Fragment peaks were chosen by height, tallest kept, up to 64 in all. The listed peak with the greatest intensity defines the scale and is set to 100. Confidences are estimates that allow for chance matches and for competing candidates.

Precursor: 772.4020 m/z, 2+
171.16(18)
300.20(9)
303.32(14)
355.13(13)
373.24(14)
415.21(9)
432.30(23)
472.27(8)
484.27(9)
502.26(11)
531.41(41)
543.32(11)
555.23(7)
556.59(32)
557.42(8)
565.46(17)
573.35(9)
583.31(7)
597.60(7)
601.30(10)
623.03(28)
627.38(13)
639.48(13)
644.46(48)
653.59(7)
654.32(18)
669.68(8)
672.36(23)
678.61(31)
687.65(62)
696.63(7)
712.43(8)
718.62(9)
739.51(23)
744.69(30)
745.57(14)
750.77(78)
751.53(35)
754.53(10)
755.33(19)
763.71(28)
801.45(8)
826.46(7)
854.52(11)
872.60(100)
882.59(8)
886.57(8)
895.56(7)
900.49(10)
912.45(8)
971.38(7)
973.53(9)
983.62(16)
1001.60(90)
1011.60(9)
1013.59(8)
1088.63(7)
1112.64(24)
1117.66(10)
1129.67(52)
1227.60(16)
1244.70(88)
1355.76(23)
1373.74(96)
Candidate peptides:
1. AVEDQEVEIVERK (confidence 99%)
PTMs: none; Monoisotopic mass: 1542.7890 Da; Precursor error: +0.3 ppm; Explained intensity: 64%; Backbone bonds with an ion: 9 of 12
Fragment matches: y(7) at 872.60 | y(11) at 1373.74 | y(8) at 1001.60 | y(10) at 1244.70 | y(11)++ at 687.65 | y(9) at 1129.67 | y(5) at 644.46 | y(4) at 531.41 | precursor-H2O++ at 763.71 | y(10)++ at 623.03 | b(10) at 1112.64 | y(11)-H2O at 1355.76 | b(6) at 672.36 | y(3) at 432.30 | b(6)-H2O at 654.32 | b(2) at 171.16 | y(9)++ at 565.46 | y(8)-H2O at 983.62 | y(10)-NH3 at 1227.60 | y(2) at 303.32 | y(5)-NH3 at 627.38 | y(7)-H2O at 854.52 | b(5) at 543.32 | b(8) at 900.49 | b(3) at 300.20 | b(4) at 415.21 | b(8)-H2O at 882.59 | b(9) at 1013.59

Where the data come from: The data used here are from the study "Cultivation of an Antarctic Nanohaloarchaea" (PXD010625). The sample: run type: fraction series; organism: Candidatus Nanohaloarchaeum antarcticus with Halorubrum lacusprofundi (enrichment co-culture); material: cells (whole cell protein extract); extract: SDS-PAGE gel slice, in-gel trypsin digest; fraction: gel slice 52-95 kDa. Proteolysis: trypsin. Run on Orbitrap Fusion Lumos. Expect fragment mass errors of up to 0.5 m/z.